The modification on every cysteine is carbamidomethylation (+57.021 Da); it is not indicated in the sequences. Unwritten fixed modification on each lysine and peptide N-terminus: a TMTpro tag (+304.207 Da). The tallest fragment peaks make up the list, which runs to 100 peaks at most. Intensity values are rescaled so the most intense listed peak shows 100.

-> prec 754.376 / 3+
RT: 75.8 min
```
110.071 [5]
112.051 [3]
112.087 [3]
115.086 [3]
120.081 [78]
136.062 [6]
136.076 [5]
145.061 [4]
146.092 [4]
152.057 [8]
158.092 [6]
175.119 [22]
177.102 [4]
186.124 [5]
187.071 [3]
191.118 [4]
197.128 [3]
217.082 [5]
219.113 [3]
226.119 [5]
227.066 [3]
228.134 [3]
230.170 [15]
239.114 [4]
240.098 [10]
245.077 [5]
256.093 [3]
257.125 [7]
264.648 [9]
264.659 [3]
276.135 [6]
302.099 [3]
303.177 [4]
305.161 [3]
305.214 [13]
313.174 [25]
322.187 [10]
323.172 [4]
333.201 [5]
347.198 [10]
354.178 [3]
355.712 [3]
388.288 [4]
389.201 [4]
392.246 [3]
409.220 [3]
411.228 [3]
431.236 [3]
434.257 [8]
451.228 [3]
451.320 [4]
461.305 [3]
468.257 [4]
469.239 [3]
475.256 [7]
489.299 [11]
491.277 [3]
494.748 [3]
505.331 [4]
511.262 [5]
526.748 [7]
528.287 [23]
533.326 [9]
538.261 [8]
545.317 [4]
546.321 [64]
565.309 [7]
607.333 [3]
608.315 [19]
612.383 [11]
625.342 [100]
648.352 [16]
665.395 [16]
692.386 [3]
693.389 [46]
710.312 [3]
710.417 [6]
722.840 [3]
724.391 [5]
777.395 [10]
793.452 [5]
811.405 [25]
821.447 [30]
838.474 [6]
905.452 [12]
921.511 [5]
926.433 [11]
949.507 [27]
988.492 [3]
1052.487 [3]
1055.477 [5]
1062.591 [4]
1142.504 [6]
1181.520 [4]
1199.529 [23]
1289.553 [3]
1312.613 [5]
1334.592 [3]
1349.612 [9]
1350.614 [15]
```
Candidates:
1. PSGFQQIGSEDGEPPQQR (99%)
PTMs: only the fixed ones | Elemental formula: C90[13C]7H150N26[15N]2O34 | Explained intensity: 67% | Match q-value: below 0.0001 | Species: Homo sapiens | Residues whose order the peaks leave open: P1-S2, G12-E13
Marked peaks: y1 = 175.119; y2 = 303.177; y3 = 431.236; y4 = 528.287; y4^2 = 264.648; y5 = 625.342; y5^2 = 313.174; y7 = 811.405; y8 = 926.433; y9 = 1055.477; y10 = 1142.504; y11 = 1199.529; y12 = 1312.613; b2 = 489.299; b3 = 546.321; b4 = 693.389; b5 = 821.447; b6 = 949.507; b7 = 1062.591; y1-NH3 = 158.092; y4-NH3 = 511.262; y5-NH3 = 608.315; y11-H2O = 1181.520; a2 = 461.305; a4 = 665.395; a5 = 793.452; a6 = 921.511; internal SG = 145.061; internal GE = 187.071; internal SE = 217.082; internal PQ = 226.119; internal ED-H2O = 227.066; internal ED = 245.077; internal QQ = 257.125; internal FQ = 276.135; internal EDG = 302.099; internal PPQ = 323.172; internal PQQ = 354.178; internal PPQQ = 451.228; R-NH3 immonium = 112.087; F immonium = 120.081; intact tag = 305.214

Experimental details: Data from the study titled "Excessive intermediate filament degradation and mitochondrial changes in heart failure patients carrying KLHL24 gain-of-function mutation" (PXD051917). Sample origin: Homo sapiens. The proteins underwent trypsin digestion. The peptide ions were fragmented by HCD; the mass spectrometer was Orbitrap Exploris 480.